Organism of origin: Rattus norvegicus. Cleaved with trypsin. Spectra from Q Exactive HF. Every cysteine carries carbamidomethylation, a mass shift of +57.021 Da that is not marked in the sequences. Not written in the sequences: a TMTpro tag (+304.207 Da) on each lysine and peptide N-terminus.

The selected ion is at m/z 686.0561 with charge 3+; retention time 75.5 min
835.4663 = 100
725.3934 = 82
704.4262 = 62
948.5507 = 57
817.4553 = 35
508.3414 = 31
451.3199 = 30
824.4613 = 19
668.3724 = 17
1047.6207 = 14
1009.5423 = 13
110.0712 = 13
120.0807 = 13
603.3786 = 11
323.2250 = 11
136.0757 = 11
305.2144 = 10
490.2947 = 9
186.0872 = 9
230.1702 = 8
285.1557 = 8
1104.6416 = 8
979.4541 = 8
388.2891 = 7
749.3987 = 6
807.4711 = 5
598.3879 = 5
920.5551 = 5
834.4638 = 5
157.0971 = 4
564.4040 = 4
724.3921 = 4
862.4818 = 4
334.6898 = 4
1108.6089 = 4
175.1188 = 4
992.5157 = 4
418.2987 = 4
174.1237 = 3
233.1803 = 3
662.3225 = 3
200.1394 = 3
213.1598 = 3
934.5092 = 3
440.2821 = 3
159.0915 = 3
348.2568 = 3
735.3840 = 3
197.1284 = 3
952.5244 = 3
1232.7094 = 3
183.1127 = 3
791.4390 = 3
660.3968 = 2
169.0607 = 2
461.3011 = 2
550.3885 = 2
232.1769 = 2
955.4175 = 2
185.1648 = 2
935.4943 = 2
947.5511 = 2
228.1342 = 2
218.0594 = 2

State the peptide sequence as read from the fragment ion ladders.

Precursor neutral mass is 2055.146 Da (m/z 686.0561, charge state 3+).

Reading from the C-terminal end, the y series starts at water plus a proton (19.018):
y1 451.3199: +432.3021 = K(+304.21)
y2 508.3414: +57.0215 = G
y3 668.3724: +160.0310 = C(+57.02)
y4 725.3934: +57.0210 = G
y5 824.4613: +99.0679 = V
y6 952.5244: +128.0631 = Q
y7 1009.5423: +57.0179 = G
y8 1108.6089: +99.0666 = V
Final y -> MH+: 947.54 = a stretch that the mass alone does not identify

The b series is read from the N-terminus and starts from a proton (1.007):
b2 490.2947: +489.2874 = a mass that would fit A + N, or G + Q, after taking off the terminal +304.21
b3 603.3786: +113.0839 = L/I
b4 704.4262: +101.0476 = T
b5 835.4663: +131.0401 = M
b6 948.5507: +113.0844 = L/I
b7 1047.6207: +99.0700 = V
b8 1104.6416: +57.0209 = G
b9 1232.7094: +128.0678 = Q

What the steps support is {489.2874}LTMLVGQVGCGK; they leave the rest open. Each L may be isoleucine.

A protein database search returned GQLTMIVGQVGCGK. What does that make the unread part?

- [TMTpro]-GQ: calculated 489.287, observed 489.2874
The whole peptide comes to 2055.147 Da, against 2055.146 measured.

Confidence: 99%
Labelled peaks: 451.3199 y1, 508.3414 y2, 668.3724 y3, 334.6898 y3++, 725.3934 y4, 824.4613 y5, 952.5244 y6, 1009.5423 y7, 1108.6089 y8, 490.2947 b2, 603.3786 b3, 704.4262 b4, 835.4663 b5, 948.5507 b6, 1047.6207 b7, 1104.6416 b8, 1232.7094 b9, 935.4943 y6-NH3, 992.5157 y7-NH3, 817.4553 b5-H2O, 807.4711 a5, 920.5551 a6, 157.0971 internal VG, 185.1648 internal IV-CO, 186.0872 internal GQ, 200.1394 internal QV-CO, 213.1598 internal IV, 218.0594 internal GC, 228.1342 internal QV, 285.1557 internal VGQ, 305.2144 tag ion